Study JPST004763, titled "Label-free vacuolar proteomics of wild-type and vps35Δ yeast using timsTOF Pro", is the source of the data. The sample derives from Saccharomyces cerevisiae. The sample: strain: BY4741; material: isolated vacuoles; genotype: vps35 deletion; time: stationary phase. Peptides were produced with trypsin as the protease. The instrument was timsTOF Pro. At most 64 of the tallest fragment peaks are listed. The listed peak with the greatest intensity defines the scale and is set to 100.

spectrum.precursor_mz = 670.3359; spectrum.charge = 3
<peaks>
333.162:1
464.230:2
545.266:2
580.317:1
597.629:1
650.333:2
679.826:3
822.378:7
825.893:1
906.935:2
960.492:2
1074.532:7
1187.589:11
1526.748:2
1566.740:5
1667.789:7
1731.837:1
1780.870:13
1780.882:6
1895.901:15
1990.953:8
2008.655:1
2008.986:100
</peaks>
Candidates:
1. IDITAHTAHNIGDSVWMK: very high
PTMs: none
Calculated monoisotopic mass: 2007.9836 Da
Explained intensity: 79%
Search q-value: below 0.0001
Source protein: Regulator of V-ATPase in vacuolar membrane protein 1 (RAV1, P47104)
Position in protein: 689-706
Neutral mass: 2007.986 Da
Order not fixed by the main ion series: A5-H6, T7-H9, G12-D13, S14-V15, M17-K18
Fragment ions:
* 2008.986 = precursor
* 1895.901 = y(17)
* 822.378 = y(7)
* 1667.789 = y(15)
* 1074.532 = b(10)
* 1780.882 = y(16)
* 1566.740 = y(14)
* 679.826 = y(12)^2
* 650.333 = y(5)
* 960.492 = b(9)
* 464.230 = y(3)
* 825.893 = y(15)-NH3^2
* 1731.837 = b(16)